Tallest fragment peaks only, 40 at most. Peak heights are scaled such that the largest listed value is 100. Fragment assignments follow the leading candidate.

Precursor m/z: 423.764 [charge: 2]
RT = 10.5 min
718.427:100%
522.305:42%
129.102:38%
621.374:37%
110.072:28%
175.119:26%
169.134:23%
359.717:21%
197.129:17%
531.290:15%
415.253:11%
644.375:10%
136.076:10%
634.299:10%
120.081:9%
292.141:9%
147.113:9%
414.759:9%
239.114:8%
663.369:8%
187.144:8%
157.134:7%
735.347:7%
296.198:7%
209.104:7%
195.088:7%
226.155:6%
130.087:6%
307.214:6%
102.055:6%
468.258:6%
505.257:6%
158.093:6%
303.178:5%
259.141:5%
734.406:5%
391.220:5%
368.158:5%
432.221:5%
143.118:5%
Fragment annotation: 175.119 [y1 +R] | 522.305 [y4 +VFT] | 621.374 [y5 +V] | 718.427 [y6 +P] | 359.717 [y6 2+] | 226.155 [b2 +KP] | 158.093 [y1-NH3] | 259.141 [y2-NH3] | 307.214 [b3-H2O] | 414.759 [parent-H2O 2+] | 415.253 [parent-NH3 2+] | 169.134 [int. PV-CO] | 197.129 [int. PV] | 296.198 [int. PVV] | 120.081 [imm F]
Peptide: KPVVFTR
Match confidence: probable, 95%
Elemental formula: C40H67N11O9 | Calculated monoisotopic mass: 845.5123 Da | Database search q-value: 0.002

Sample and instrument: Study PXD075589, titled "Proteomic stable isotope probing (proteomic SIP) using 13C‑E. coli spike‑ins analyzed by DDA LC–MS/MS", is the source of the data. Experimental condition: organism: mouse gut microbiome with Escherichia coli spike-in; material: feces peptides spiked with E. coli peptides; treatment: 13C-labeled E. coli peptide spike-in; dose: 2 atom% 13C. Digestion of the proteins employed trypsin. How were the spectra acquired? On Orbitrap Fusion, using HCD.